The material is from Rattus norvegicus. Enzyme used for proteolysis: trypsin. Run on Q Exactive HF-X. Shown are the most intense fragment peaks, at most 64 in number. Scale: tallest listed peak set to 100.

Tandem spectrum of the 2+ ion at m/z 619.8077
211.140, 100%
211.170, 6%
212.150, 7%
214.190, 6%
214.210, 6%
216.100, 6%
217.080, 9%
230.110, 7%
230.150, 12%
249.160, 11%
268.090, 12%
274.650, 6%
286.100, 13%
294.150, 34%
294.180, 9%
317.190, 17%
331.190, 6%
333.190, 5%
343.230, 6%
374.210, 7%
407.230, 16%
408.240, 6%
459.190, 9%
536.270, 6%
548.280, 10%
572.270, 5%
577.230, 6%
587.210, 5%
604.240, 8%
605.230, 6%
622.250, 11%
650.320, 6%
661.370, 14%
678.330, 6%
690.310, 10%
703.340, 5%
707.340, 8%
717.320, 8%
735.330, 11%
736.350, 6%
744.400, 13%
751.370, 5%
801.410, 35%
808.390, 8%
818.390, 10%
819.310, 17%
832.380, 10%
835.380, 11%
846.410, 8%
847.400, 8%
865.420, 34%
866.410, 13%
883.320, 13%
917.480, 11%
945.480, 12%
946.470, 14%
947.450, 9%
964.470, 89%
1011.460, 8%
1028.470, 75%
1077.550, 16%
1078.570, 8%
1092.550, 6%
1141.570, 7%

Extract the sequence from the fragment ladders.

Precursor neutral mass is 1237.601 Da (m/z 619.8077, charge state 2+).

y ladder, read from the C-terminal end, beginning with water plus a proton (19.018):
y2 294.150: +275.132 = a gap that may be F + Q, or K + M(+15.99) (this step gives no order)
y3 407.230: +113.080 = L/I
y4 536.270: +129.040 = E
y5 650.320: +114.050 = N
y6 751.370: +101.050 = T
y7 808.390: +57.020 = G
y8 865.420: +57.030 = G
y9 1028.470: +163.050 = Y
y10 1141.570: +113.100 = L/I
What remains between the final y ion and the whole peptide (MH+)? 97.04 = P

b series from the N-terminal end, starting value H+ (1.007):
b2 211.140: +210.133 = a gap that may be L/I + P (this step gives no order)
b3 374.210: +163.070 = Y
b ion 703.340: +329.130 = a gap of unknown composition
b ion 832.380: +129.040 = E
b ion 945.480: +113.100 = L/I
Spacing between the final b ion and MH+ minus water: 275.12 = a gap that may be F + Q, or K + M(+15.99) (this step gives no order)

Sequence with mass gaps: PLYGGTNEL(275.132 Da). I and L are not distinguished.

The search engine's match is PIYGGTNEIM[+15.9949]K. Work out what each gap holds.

275.132 Da is M[+15.9949]K, whose residues add up to 275.130.
Its calculated mass is 1237.601 Da, and the precursor gives 1237.601.

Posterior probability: 99%
Fragment ions:
  211.140 b2
  1028.470 y9
  801.410 y8-CH4SO
  865.420 y8
  294.150 y2
  407.230 y3
  945.480 b9
  230.150 y2-CH4SO
  917.480 a9
  832.380 b8
  808.390 y7
  847.400 y8-H2O
  1011.460 y9-NH3
  1141.570 y10
  374.210 b3
  650.320 y5
  216.100 int GGT
  536.270 y4
  751.370 y6
  703.340 b7